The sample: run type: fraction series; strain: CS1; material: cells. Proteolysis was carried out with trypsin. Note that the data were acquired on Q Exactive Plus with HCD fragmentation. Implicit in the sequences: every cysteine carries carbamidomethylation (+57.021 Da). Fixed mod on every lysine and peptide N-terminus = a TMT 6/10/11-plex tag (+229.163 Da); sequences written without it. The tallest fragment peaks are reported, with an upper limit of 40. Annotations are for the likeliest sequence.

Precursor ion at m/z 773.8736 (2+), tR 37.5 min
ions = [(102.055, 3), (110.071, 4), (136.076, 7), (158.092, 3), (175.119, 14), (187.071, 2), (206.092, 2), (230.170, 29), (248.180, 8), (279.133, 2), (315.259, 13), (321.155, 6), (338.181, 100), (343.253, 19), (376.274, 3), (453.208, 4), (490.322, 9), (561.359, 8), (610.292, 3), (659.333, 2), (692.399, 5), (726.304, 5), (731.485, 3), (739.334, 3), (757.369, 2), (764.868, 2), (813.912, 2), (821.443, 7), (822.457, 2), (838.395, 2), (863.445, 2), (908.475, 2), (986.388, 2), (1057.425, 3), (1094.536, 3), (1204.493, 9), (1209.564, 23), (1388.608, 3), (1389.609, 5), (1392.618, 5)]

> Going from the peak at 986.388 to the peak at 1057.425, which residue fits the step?
A residue mass of 71.037, that of alanine (A), matches the observed gap of 71.037.

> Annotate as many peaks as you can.
ion	m/z
y1 +R	175.119
y2 +Y	338.181
y3 +D	453.208
y6 +SGE	726.304
y8 +ME	986.388
y9 +A	1057.425
y10 +F	1204.493
b1 +I	343.253
b2 +F	490.322
b3 +A	561.359
b4 +M	692.399
b5 +E	821.443
b6 +S	908.475
b8 +GE	1094.536
b9 +D	1209.564
y1-NH3	158.092
y2-NH3	321.155
a1	315.259
precursor-H2O(2+)	764.868
int(GE)	187.071
imm(E)	102.055
imm(Y)	136.076
cleaved tag	230.170

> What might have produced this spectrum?
IFAMESGEDYR (0.99)

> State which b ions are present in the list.
b1, b2, b3, b4, b5, b6, b8 and b9.